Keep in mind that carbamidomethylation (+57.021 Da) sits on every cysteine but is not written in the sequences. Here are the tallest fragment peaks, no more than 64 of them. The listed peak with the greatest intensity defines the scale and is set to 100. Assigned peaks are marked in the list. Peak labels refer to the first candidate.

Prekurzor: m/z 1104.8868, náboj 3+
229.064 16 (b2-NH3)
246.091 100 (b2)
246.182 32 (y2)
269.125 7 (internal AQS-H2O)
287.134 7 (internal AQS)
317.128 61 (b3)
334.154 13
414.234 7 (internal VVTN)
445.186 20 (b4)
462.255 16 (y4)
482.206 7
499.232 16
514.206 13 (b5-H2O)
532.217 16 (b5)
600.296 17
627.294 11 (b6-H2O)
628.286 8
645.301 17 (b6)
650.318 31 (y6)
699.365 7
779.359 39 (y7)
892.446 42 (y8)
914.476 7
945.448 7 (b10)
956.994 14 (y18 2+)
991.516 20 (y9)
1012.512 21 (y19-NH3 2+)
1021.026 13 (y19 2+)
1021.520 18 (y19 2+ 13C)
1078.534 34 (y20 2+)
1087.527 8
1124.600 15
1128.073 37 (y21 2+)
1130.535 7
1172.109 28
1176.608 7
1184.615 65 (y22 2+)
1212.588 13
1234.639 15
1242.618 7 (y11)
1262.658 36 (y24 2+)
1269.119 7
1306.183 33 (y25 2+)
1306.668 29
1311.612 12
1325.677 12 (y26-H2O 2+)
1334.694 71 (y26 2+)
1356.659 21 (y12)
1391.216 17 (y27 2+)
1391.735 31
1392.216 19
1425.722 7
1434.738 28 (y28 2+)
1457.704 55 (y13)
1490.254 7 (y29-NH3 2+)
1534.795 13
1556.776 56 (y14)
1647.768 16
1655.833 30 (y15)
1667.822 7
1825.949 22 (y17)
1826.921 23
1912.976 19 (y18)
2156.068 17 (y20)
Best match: NMAQSLGSGVIVDQSGLVVTNNHVIEGMTDVK, 99%
Formula: C139H234N40O49S2
Backbone bonds with an ion: 24 of 31
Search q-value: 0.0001

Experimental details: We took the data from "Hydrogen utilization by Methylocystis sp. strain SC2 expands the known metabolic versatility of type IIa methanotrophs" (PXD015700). Taxonomy: Methylocystis hydrogenophila. Experimental condition: strain: SC2; material: cells. Proteolysis was carried out with trypsin. The mass spectrometer was Q Exactive.